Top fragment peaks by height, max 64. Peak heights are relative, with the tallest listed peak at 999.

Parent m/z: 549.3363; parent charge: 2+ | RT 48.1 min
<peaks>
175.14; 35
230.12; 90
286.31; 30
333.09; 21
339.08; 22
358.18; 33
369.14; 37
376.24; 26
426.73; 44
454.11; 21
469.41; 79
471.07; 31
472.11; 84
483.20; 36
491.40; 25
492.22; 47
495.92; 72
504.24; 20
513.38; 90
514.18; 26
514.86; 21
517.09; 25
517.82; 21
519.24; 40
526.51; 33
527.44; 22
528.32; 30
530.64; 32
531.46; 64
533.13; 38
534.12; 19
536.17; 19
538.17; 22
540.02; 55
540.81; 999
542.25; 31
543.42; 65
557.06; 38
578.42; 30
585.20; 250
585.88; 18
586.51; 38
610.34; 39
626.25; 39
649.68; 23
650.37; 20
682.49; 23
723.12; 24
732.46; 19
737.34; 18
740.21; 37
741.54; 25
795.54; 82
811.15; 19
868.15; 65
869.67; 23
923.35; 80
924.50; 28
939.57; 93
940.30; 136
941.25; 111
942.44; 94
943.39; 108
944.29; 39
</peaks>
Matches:
#1 (+229.16)-GANLPLQR [99%]
Chemical formula: C45[13C]4H85N14[15N]O13
Precursor error: +2.2 ppm
Bond coverage: 5 of 7
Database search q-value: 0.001
Fragment annotation:
175.14 → y1
358.18 → b2
454.11 → b3-H2O
472.11 → b3
513.38 → y4
514.18 → y4 iso1
585.20 → b4
626.25 → y5
740.21 → y6
795.54 → b6
923.35 → b7
924.50 → b7 iso1

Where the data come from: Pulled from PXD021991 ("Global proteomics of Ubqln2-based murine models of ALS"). Species listed for the study: Homo sapiens and Mus musculus. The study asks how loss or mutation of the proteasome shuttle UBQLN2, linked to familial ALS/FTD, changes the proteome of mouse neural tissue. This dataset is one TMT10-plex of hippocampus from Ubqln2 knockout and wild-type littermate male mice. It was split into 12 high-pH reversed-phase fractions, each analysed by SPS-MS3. Sample conditions: material: hippocampus; tmt channels: Ubqln2 knockout and wild type littermates mixed; method: TMT10-plex SPS-MS3, Orbitrap Fusion; fraction: 5. Enzyme used for proteolysis: trypsin. Note that fragmentation was by CID. Fragment m/z values are accurate only to about 0.5.